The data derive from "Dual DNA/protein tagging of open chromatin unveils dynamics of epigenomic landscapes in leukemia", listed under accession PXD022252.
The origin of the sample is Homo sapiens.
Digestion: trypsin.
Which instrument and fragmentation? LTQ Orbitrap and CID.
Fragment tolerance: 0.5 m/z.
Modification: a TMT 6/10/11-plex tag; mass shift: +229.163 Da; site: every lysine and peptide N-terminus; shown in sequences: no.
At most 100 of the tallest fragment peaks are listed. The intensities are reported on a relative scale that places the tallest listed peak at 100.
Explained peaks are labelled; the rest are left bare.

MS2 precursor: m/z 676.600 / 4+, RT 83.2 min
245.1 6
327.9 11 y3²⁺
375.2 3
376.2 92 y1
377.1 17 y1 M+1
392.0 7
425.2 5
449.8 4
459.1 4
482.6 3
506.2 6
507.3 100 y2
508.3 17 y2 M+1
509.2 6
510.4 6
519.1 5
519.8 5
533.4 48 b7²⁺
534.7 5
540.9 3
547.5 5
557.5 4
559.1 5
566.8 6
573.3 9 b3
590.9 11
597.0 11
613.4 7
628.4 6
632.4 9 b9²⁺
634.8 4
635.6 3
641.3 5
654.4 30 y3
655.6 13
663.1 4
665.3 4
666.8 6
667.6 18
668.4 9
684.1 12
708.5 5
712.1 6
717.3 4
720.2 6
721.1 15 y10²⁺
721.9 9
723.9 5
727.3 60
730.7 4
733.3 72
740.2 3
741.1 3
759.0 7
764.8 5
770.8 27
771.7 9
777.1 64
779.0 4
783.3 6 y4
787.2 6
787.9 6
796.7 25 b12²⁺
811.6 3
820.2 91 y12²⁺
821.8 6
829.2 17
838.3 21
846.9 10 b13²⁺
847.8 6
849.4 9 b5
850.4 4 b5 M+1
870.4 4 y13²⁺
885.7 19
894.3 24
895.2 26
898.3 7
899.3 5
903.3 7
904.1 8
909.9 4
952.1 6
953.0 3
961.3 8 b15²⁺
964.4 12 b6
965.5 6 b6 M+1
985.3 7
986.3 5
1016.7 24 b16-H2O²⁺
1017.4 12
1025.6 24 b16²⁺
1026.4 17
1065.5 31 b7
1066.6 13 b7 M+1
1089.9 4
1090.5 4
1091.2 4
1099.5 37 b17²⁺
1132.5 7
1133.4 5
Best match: LTEFEDTPTSQLTIDEFMK - very strong, 99%
Modified residues: only the fixed ones
Monoisotopic mass: 2702.3766 Da
Source protein: Transcription factor IIIB 90 kDa subunit (BRF1, Q92994)
Taxon: Homo sapiens
Stretches of unproven order: L1-E3, F4-E5, P8-T9, S10-L12, I14-D15